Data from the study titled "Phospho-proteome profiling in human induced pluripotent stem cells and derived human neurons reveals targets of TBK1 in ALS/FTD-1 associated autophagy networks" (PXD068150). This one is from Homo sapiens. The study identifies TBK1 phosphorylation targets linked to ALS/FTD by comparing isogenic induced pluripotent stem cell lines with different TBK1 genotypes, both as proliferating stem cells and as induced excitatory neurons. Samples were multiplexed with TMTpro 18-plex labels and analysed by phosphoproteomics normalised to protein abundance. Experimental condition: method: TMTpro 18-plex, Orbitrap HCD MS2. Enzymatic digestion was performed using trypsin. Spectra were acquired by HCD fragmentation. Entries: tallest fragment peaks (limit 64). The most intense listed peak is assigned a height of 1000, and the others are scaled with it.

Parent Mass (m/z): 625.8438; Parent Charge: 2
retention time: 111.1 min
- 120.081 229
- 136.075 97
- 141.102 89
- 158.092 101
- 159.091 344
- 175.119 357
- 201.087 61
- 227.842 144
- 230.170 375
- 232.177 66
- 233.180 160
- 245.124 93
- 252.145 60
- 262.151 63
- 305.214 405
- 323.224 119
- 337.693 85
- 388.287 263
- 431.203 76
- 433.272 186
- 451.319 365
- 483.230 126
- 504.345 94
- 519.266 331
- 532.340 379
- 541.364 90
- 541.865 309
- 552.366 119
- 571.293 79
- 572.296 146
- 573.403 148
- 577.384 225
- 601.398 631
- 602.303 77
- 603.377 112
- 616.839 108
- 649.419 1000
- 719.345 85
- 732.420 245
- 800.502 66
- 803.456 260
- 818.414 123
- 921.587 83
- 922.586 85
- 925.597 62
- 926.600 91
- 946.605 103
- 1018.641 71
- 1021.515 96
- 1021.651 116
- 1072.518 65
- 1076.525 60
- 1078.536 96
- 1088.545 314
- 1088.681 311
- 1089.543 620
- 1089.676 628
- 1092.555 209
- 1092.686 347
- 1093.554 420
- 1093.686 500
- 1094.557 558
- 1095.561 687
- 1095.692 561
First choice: [+304.2071]-QVAEAWSR, 99%
Precursor mass error: -0.7 ppm; Backbone bonds with an ion: 7 of 7; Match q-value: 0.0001; Observed mass: 1249.673 Da
Annotated peaks:
m/z 158.092: y1-17
m/z 159.091: immonium W
m/z 175.119: y1
m/z 245.124: y2-17
m/z 262.151: y2
m/z 305.214: intact tag
m/z 431.203: y3-17
m/z 433.272: b1
m/z 504.345: a2
m/z 519.266: y4
m/z 532.340: b2
m/z 603.377: b3
m/z 616.839: precursor-18^2+
m/z 719.345: y6
m/z 732.420: b4
m/z 803.456: b5
m/z 818.414: y7